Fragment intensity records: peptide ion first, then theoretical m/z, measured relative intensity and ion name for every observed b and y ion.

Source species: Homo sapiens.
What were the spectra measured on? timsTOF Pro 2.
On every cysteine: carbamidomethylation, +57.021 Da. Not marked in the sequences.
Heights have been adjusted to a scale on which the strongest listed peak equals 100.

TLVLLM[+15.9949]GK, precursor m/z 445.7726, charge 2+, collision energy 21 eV
215.1390	13	b2+
314.2074	8	b3+
351.1697	11	y3+
427.2915	2	b4+
464.2537	12	y4+
577.3378	50	y5+
676.4062	100	y6+
789.4903	5	y7+

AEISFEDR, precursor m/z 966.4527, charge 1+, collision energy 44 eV
290.1459	100	y2+
314.1711	97	b3+
419.1885	77	y3+
653.2889	84	y5+
677.3141	53	b6+
766.3730	92	y6+

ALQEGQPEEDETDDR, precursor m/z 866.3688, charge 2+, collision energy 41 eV
313.1870	100	b3+
405.1729	27	y3+
442.2296	61	b4+
499.2511	18	b5+
627.3097	25	b6+
635.2631	29	y5+
750.2900	35	y6+
879.3326	28	y7+
982.4476	7	b9+
1105.4280	39	y9+
1233.4866	19	y10+
1290.5081	17	y11+
1419.5507	9	y12+

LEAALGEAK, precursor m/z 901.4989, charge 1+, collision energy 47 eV
385.2082	7	b4+
404.2140	74	y4+
498.2922	47	b5+
517.2980	77	y5+
555.3137	37	b6+
588.3351	31	y6+
659.3723	58	y7+
684.3563	100	b7+
755.3934	69	b8+

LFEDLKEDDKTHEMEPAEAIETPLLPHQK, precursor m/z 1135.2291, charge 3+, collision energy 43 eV
412.2303	45	y3+
509.2831	80	y4+
622.3671	100	y5+
832.5040	34	y7+
933.5516	25	y8+
990.4778	70	b8+
1035.5199	26	y18++
1062.5942	73	y9+
1079.4858	76	b18++
1115.0044	57	b19++
1175.6783	49	y10+
1236.0677	45	b21++
1286.5916	33	b22++
1391.6600	52	b24++
1450.2289	41	y25++

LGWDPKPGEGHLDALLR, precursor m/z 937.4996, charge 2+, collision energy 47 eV
288.2030	54	y2+
401.2871	97	y3+
472.2191	75	b4+
472.3242	8	y4+
569.2719	7	b5+
697.3668	47	b6+
700.4352	36	y6+
794.4196	100	b7+
894.5156	74	y8+
980.4836	44	b9+
1080.5796	55	y10+
1177.6324	54	y11+
1305.7274	48	y12+
1402.7802	73	y13+

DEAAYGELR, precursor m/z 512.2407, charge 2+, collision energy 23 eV
245.0768	24	b2+
288.2030	7	y2+
316.1139	25	b3+
387.1510	19	b4+
417.2456	19	y3+
474.2671	37	y4+
550.2144	20	b5+
637.3304	100	y5+
708.3675	43	y6+
736.2784	14	b7+
779.4046	63	y7+
849.3625	14	b8+

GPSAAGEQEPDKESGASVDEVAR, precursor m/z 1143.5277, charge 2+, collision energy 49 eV
384.1878	42	b5+
474.2671	100	y4+
570.2518	74	b7+
589.2940	76	y5+
688.3624	96	y6+
698.3104	98	b8+
775.3945	86	y7+
827.3530	77	b9+
846.4316	79	y8+
903.4531	34	y9+
990.4850	75	y10+
1039.4327	80	b11+
1119.5277	41	y11+
1247.6227	63	y12+
1296.5703	58	b13+
1362.6495	43	y13+
1459.7023	42	y14+

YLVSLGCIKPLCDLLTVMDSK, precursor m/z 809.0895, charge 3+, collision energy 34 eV
277.1547	71	b2+
349.1718	4	y3+
376.2231	29	b3+
463.2551	31	b4+
480.2122	17	y4+
576.3392	31	b5+
579.2807	23	y5+
591.2807	25	y10++
622.8572	23	b11++
633.3607	25	b6+
680.3284	36	y6+
696.3491	42	y12++
702.8726	39	b12++
760.3860	45	b13++
760.3965	21	y13++
793.3913	10	b7+
793.4124	21	y7+
816.9280	31	b14++
816.9386	29	y14++
873.4701	10	b15++
896.9539	27	y15++
906.4753	6	b8+
906.4965	17	y8+
925.4647	66	y16++
973.5281	11	b17++
982.0067	40	y17++
1021.5234	21	y9+
1025.5227	100	y18++
1034.5703	14	b9+
1075.0569	61	y19++
1096.5619	26	b19++
1131.5990	27	y20++
1131.6230	17	b10+
1391.6909	11	y12+
1519.7859	15	y13+

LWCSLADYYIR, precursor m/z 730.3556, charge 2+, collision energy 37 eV
300.1707	49	b2+
460.2013	29	b3+
547.2333	30	b4+
614.3297	51	y4+
729.3566	40	y5+
731.3545	26	b6+
800.3937	100	y6+
913.4778	40	y7+
1000.5098	77	y8+
1160.5405	37	y9+

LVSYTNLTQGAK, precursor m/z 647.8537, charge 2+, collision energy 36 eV
403.2299	27	y4+
504.2776	63	y5+
617.3617	63	y6+
678.3457	66	b6+
731.4046	38	y7+
832.4523	100	y8+
995.5156	10	y9+
1082.5476	80	y10+